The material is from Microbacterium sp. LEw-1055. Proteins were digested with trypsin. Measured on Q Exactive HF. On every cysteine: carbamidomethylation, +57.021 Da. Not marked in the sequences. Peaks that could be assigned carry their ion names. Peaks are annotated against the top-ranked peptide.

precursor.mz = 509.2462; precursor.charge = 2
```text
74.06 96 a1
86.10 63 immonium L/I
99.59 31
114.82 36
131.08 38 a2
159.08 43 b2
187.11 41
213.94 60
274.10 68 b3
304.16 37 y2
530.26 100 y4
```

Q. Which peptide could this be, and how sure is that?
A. TGDLTPEER (prob. 0.99)